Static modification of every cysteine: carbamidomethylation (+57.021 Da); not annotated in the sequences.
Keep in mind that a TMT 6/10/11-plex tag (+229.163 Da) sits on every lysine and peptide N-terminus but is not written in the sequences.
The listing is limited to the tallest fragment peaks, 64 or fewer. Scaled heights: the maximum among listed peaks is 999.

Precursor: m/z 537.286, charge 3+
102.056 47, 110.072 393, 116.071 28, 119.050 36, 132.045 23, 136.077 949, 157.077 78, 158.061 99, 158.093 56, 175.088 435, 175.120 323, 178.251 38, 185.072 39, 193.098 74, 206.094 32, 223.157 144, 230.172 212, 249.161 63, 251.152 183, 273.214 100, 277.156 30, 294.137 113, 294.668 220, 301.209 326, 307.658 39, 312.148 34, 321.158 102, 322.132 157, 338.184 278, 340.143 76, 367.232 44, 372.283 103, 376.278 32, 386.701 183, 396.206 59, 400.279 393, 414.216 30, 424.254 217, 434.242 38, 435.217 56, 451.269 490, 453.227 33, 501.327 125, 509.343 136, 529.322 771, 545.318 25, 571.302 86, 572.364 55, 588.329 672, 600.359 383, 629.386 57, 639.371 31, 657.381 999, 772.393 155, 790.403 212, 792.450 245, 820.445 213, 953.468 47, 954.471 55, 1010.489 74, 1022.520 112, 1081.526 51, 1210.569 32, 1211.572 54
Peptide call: AVEAGYW(ox)HLYR (90%)
Modified residues: oxidation on W7 | Theoretical neutral mass: 1608.8252 Da | Intensity explained: 80% | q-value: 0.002 | Measured neutral mass: 1608.836 Da | Stretches of unproven order: none
Ions assigned: y(1) at 175.120, y(2) at 338.184, y(3) at 451.269, y(4) at 588.329, y(4)^2 at 294.668, y(5) at 790.403, y(6) at 953.468, y(7) at 1010.489, y(8) at 1081.526, y(9) at 1210.569, b(1) at 301.209, b(2) at 400.279, b(3) at 529.322, b(4) at 600.359, b(5) at 657.381, b(6) at 820.445, b(7) at 1022.520, y(1)-NH3 at 158.093, y(2)-NH3 at 321.158, y(3)-NH3 at 434.242, y(4)-NH3 at 571.302, b(5)-H2O at 639.371, a(1) at 273.214, a(2) at 372.283, a(3) at 501.327, a(4) at 572.364, a(5) at 629.386, a(6) at 792.450, HL-CO internal at 223.157, LY-CO internal at 249.161, HL internal at 251.152, LY internal at 277.156, W(ox)H-CO internal at 312.148, W(ox)H internal at 340.143, HLY internal at 414.216, W(ox)HL internal at 453.227, imm(E) at 102.056, imm(H) at 110.072, imm(Y) at 136.077, tag ion at 230.172, y(6) 13C at 954.471

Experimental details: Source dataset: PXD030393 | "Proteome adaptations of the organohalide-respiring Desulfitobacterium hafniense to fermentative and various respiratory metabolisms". Taxon: Desulfitobacterium hafniense DCB-2. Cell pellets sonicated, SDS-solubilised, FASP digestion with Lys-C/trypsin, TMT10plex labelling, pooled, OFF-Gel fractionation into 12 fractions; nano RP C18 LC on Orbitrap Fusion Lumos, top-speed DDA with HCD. Recorded for this sample: strain: DCB-2; material: cells; extract: OFF-Gel peptide fraction; fraction: 09. For digestion, trypsin was used. For these measurements the instrument was Orbitrap Fusion Lumos and fragmentation was done by HCD.